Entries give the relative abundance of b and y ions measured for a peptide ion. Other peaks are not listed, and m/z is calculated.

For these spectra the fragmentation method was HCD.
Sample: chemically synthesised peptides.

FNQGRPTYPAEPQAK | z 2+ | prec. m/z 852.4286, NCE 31
1261.596/100 = b11
443.261/85 = y4
964.464/24 = b8
218.150/24 = y2
740.394/17 = y7
1132.553/16 = b10
603.300/13 = b5
147.113/12 = y1
1486.707/6 = b13
1101.557/5 = y10
262.119/5 = b2
1557.745/4 = b14
346.208/4 = y3
1314.680/4 = y12
631.302/4 = b11++
482.735/3 = b8++
903.457/3 = y8
801.400/3 = b7
679.828/3 = b12++

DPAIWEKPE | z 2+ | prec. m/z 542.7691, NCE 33
284.124/100 = b3
245.113/45 = y2
213.087/43 = b2
373.208/21 = y3
688.330/17 = y5
397.208/8 = b4
502.251/6 = y4
801.414/5 = y6
485.256/3 = y8++
872.451/3 = y7
148.060/2 = y1
583.287/1 = b5
401.211/1 = y6++
344.669/1 = y5++
712.330/1 = b6
969.504/1 = y8
840.425/1 = b7

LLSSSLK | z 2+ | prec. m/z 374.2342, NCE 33
521.293/100 = y5
634.377/42 = y6
147.113/28 = y1
260.197/18 = y2
227.175/13 = b2
434.261/11 = y4
347.229/10 = y3